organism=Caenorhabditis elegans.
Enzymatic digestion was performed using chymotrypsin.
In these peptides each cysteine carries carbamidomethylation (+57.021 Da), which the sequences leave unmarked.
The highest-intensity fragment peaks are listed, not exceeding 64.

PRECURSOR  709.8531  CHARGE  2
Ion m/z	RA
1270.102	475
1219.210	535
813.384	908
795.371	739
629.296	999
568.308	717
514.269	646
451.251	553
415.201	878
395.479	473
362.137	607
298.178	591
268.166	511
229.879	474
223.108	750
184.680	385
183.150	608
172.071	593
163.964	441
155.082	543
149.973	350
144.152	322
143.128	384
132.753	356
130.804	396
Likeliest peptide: GPIM[Oxidation]VDPSIGNVGF
Est. probability: 99%
Alternatives: nothing close
Modified residues: oxidation on M4 | Calculated mass: 1417.6912 Da | Intensity explained: 60% | Bond coverage: 7 of 13 | Protein's organism: Caenorhabditis elegans | Observed mass: 1417.692 Da | Specificity: one end was not made by the enzyme | Order not shown by the fragments: G1-P2, P7-S8, I9-V12, G13-F14
Fragment annotation: 223.108 (y2), 155.082 (b2), 268.166 (b3), 415.201 (b4), 514.269 (b5), 629.296 (b6), 813.384 (b8), 795.371 (b8-18), 172.071 (int(GN)), 298.178 (int(PSI)), 362.137 (int(M[Oxidation]VD)), 568.308 (int(PSIGNV))